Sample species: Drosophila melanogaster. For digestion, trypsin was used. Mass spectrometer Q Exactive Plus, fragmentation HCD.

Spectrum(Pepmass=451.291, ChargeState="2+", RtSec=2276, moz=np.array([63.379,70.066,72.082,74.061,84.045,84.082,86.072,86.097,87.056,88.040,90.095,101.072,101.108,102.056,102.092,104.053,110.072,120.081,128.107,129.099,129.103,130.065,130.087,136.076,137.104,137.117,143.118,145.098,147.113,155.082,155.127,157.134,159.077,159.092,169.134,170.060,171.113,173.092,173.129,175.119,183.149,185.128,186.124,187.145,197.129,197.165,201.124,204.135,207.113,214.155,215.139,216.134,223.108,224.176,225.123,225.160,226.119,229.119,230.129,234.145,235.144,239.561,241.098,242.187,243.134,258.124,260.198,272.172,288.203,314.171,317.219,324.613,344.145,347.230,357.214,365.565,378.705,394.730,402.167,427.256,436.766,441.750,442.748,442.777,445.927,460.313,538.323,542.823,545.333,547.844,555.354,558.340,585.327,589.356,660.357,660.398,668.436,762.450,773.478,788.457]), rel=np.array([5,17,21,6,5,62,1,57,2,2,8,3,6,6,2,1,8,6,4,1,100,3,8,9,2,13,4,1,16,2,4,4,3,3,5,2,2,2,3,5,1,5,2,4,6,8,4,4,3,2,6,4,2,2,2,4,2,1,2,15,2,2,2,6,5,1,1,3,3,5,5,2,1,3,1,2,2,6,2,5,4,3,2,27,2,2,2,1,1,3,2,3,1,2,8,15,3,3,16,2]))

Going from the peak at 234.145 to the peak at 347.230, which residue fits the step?
For a gap of 113.085, the match is leucine or isoleucine (L/I), with residue mass 113.084.

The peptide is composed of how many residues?
The peptide has 8 residues.

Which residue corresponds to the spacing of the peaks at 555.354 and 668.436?
Difference 113.082, in line with leucine or isoleucine (L/I) (residue mass 113.084).

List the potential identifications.
  KLAELISK (confidence 98%)

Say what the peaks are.
84.045 immonium E-H2O, 84.082 immonium K-NH3, 86.097 immonium L/I, 101.108 a(1)+, 102.056 immonium E, 129.103 y(1)-H2O+, 130.087 y(1)-NH3+, 147.113 y(1)+, 216.134 y(2)-H2O+, 224.176 b(2)-H2O+, 225.160 b(2)-NH3+, 234.145 y(2)+, 242.187 b(2)+, 314.171 internal-LAE, 347.230 y(3)+, 427.256 internal-LAEL, 442.777 precursor-NH3++, 460.313 y(4)+, 538.323 b(5)-NH3+, 555.354 b(5)+, 589.356 y(5)+, 660.398 y(6)+, 668.436 b(6)+, 773.478 y(7)+